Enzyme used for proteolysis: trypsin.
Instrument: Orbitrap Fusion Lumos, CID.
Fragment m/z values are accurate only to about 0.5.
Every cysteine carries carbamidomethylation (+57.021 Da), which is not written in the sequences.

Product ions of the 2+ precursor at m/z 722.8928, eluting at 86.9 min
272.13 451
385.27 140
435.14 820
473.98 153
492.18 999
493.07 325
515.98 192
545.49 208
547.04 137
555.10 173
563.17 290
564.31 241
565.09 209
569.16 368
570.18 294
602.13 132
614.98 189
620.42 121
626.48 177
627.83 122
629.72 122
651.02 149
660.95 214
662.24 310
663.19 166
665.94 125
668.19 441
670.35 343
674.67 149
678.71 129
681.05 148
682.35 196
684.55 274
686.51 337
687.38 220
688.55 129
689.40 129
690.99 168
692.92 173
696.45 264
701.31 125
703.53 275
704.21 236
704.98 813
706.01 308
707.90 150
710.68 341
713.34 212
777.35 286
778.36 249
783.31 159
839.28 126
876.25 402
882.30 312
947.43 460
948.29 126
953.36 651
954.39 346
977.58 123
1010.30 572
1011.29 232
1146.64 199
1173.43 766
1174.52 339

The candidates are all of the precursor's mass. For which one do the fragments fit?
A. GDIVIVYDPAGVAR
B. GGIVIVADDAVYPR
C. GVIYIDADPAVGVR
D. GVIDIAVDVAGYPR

D, sequence GVIDIAVDVAGYPR. b and y ions matched to peaks: 4 for A, 5 for B, 2 for C and 17 for D.

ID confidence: 0.99
Peak identities: 272.13: y2 | 385.27: b4 | 435.14: y3 | 473.98: y4-H2O or y9²⁺ | 492.18: y4 | 493.07: y4 13C | 563.17: y5 | 569.16: b6 | 662.24: y6 | 663.19: y6 13C | 668.19: b7 | 777.35: y7 | 783.31: b8 | 876.25: y8 | 882.30: b9 | 947.43: y9 | 948.29: y9 13C | 953.36: b10 | 954.39: b10 13C | 1010.30: b11 | 1011.29: b11 13C | 1173.43: b12 | 1174.52: b12 13C